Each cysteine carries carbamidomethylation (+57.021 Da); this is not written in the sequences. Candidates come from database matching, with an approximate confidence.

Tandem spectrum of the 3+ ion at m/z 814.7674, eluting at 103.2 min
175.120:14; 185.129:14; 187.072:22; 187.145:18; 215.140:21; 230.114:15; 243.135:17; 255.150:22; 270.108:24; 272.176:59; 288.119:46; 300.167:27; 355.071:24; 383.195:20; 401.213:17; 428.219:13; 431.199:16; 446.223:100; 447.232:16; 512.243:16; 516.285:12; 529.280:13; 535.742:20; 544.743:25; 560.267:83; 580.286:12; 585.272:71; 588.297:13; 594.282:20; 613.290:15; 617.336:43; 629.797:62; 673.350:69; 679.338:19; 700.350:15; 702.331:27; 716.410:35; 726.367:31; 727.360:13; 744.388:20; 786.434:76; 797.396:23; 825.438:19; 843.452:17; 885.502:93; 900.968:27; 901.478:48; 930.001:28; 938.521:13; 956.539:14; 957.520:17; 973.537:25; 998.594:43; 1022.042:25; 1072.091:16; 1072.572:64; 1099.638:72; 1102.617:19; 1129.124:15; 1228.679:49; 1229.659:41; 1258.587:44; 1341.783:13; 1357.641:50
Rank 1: WLTQIAELEKEQGSLVTAAAQR
Est. probability: 90%
Elemental formula: C107H176N30O35
Calculated monoisotopic mass: 2441.2914 Da
Precursor mass error: -4.5 ppm
Share of listed intensity explained: 22%
Bond coverage: 10 of 21
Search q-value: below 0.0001
Observed mass: 2441.280 Da
Order not shown by the fragments: W1-L2, A6-L8, E9-Q12, G13-L15, A18-Q21
What each peak is:
y1	175.12
y5	516.29
y6	617.34
y7	716.41
y10	973.54
y14^2	744.39
y17^2	900.97
y18^2	957.52
y20^2	1072.09
b2	300.17
b3	401.21
b4	529.28
y4-NH3	428.22
b4-NH3	512.24
b12-H2O^2	726.37
a2	272.18
y17^2 iso1	901.48
Probable co-eluting peptide: GETLETLVLLNPSDK [z=2] - b2 187.07, b3 288.12, y4 446.22, y5 560.27, y6 673.35, y7 786.43, y8 885.50, y10 1099.64, y11 1228.68

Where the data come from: Species sampled: Cricetulus griseus. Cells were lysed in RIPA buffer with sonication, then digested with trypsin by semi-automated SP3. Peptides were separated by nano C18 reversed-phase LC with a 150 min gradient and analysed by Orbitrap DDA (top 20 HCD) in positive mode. Sample conditions: strain: CHO-K1 (monoclonal antibody producing); material: cells; medium: SFM-II; treatment: 37 °C (no shift). The proteins underwent trypsin digestion. The fragmentation method was HCD, and the measurements were made on Orbitrap Eclipse.